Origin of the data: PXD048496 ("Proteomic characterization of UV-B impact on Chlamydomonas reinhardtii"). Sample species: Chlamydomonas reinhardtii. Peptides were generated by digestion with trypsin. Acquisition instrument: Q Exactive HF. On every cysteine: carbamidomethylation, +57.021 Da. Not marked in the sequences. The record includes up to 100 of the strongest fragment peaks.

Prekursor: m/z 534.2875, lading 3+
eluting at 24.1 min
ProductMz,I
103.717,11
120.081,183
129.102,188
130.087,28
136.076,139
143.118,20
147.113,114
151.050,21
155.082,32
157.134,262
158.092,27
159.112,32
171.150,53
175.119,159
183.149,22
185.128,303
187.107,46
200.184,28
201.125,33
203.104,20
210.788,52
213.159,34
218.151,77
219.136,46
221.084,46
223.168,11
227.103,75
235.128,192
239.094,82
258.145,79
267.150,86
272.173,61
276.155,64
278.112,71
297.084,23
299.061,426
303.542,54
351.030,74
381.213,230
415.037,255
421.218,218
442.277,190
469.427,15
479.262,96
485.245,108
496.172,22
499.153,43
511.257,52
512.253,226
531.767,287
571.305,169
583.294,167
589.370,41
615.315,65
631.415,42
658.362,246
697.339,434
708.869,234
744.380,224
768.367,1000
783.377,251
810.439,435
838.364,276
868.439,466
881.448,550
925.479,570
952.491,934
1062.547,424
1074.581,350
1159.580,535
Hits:
1) LAVSAPHDGPVDGLPR	99%
Chemical formula: C70H113N21O22
Precursor mass error: +2.3 ppm
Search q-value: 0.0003
Source protein: Sulfatase N-terminal domain-containing protein (CHLRE_04g226050v5, A0A2K3DUM3)
Order taken from the database: V3-P6, G9-D12, G13-L14
Matched peaks: 175.119 = y1+ +R, 272.173 = y2+ +P, 442.277 = y4+ +GL, 810.439 = y8+, 925.479 = y9+ +D, 1062.547 = y10+ +H, 531.767 = y10++, 708.869 = y14++, 744.380 = y15++ +A, 185.128 = b2+ +LA, 1159.580 = b12+, 158.092 = y1-NH3+, 658.362 = b7-H2O+, 157.134 = a2+, 258.145 = int. AVS